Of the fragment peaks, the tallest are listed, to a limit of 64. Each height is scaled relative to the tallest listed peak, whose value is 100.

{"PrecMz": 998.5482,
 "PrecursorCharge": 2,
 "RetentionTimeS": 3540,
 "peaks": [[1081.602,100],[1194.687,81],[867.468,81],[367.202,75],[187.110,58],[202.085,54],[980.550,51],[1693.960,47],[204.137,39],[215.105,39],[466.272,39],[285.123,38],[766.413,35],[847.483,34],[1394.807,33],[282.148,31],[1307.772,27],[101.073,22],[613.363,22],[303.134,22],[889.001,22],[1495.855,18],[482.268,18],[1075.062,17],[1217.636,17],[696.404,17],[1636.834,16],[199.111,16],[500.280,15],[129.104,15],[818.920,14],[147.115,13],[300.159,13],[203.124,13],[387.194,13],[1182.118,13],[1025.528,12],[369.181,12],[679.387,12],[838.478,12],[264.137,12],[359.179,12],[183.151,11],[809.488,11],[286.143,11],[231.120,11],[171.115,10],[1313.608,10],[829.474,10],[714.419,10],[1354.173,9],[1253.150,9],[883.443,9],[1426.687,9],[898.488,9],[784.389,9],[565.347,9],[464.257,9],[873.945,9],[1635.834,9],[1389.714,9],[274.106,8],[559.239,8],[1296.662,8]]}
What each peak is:
147.12,y1 +K
204.14,y2 +G
367.20,y3 +Y
466.27,y4 +V
565.35,y5 +V
679.39,y6 +N
766.41,y7 +S
867.47,y8 +T
980.55,y9 +I
1081.60,y10 +T
1194.69,y11 +L
1307.77,y12 +L
1394.81,y13 +S
1495.86,y14 +T
1693.96,y16 +PT
847.48,y16^2
202.09,b2 +NS
303.13,b3 +T
129.10,y1-H2O
187.11,y2-NH3
482.27,y9-NH3^2
838.48,y16-H2O^2
889.00,y17-H2O^2
285.12,b3-H2O
784.39,b8-H2O
171.12,int. TP-CO
199.11,int. TP
282.15,int. TPT-H2O
286.14,int. STP
300.16,int. TPT
387.19,int. STPT
500.28,int. PTTSL
613.36,int. PTTSLL
Proposed sequence: NSTPTTSLLTITSNVVYGK
Match confidence: 0.99
Monoisotopic mass: 1995.0524 Da
Precursor mass error: +14.7 ppm
Share of listed intensity explained: 74%
Bond coverage: 16 of 18
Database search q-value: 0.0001
Neutral mass: 1995.082 Da
Stretches of unproven order: N1-S2, P4-T5

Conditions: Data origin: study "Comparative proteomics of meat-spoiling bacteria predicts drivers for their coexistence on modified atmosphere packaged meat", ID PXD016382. Conditions of this sample: material: bacterial cells; medium: meat simulation medium; time: exponential growth phase. Proteolysis: trypsin. Acquisition details: instrument Q Exactive HF-X, fragmentation HCD.